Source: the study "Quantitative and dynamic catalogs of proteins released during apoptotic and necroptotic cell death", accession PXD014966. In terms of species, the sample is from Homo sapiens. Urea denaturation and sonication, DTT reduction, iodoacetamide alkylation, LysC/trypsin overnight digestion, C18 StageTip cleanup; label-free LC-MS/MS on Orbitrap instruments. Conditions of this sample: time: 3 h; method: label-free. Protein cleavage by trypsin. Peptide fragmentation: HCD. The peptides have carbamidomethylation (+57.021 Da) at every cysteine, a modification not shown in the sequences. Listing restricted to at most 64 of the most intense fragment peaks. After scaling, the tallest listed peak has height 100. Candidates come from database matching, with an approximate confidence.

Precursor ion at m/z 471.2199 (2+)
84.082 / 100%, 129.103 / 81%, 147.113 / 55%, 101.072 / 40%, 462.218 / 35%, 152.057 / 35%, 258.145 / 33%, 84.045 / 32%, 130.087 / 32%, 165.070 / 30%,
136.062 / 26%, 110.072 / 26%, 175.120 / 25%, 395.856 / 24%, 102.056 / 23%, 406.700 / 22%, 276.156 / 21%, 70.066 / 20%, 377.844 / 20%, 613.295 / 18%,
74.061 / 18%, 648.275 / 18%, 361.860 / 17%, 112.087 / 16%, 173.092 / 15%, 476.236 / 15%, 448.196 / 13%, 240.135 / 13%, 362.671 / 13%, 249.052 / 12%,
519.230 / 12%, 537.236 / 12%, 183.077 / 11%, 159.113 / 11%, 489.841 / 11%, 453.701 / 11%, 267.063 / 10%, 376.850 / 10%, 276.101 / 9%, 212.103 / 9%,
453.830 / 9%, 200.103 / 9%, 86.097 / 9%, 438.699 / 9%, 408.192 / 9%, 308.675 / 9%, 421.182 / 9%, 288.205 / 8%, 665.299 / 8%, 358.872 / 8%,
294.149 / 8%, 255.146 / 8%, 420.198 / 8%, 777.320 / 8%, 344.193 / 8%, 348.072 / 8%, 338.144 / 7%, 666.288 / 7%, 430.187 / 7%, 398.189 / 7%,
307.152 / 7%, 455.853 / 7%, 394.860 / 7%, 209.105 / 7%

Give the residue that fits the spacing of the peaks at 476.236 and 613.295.
The gap is 137.059, which matches histidine (H), residue mass 137.059.

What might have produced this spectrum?
EAQHAEEK
Assignment confidence: near certain

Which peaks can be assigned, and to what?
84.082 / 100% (K-NH3 immonium), 129.103 / 81% (y1-H2O), 147.113 / 55% (y1), 101.072 / 40% (Q immonium), 462.218 / 35% (parent-H2O^2), 152.057 / 35% (n/a), 258.145 / 33% (y2-H2O), 84.045 / 32% (E-H2O immonium), 130.087 / 32% (y1-NH3), 165.070 / 30% (n/a),
136.062 / 26% (n/a), 110.072 / 26% (H immonium), 175.120 / 25% (n/a), 395.856 / 24% (n/a), 102.056 / 23% (a1), 406.700 / 22% (y7^2), 276.156 / 21% (y2), 70.066 / 20% (n/a), 377.844 / 20% (n/a), 613.295 / 18% (y5),
74.061 / 18% (n/a), 648.275 / 18% (b6-H2O), 361.860 / 17% (n/a), 112.087 / 16% (n/a), 173.092 / 15% (a2), 476.236 / 15% (y4), 448.196 / 13% (b4-H2O), 240.135 / 13% (n/a), 362.671 / 13% (y6-NH3^2), 249.052 / 12% (n/a),
519.230 / 12% (b5-H2O), 537.236 / 12% (n/a), 183.077 / 11% (b2-H2O), 159.113 / 11% (n/a), 489.841 / 11% (n/a), 453.701 / 11% (n/a), 267.063 / 10% (n/a), 376.850 / 10% (n/a), 276.101 / 9% (n/a), 212.103 / 9% (n/a),
453.830 / 9% (n/a), 200.103 / 9% (n/a), 86.097 / 9% (n/a), 438.699 / 9% (n/a), 408.192 / 9% (n/a), 308.675 / 9% (n/a), 421.182 / 9% (n/a), 288.205 / 8% (n/a), 665.299 / 8% (n/a), 358.872 / 8% (n/a),
294.149 / 8% (n/a), 255.146 / 8% (n/a), 420.198 / 8% (n/a), 777.320 / 8% (b7-H2O), 344.193 / 8% (n/a), 348.072 / 8% (n/a), 338.144 / 7% (int HAE), 666.288 / 7% (b6), 430.187 / 7% (n/a), 398.189 / 7% (y7-NH3^2),
307.152 / 7% (y5^2), 455.853 / 7% (n/a), 394.860 / 7% (n/a), 209.105 / 7% (n/a)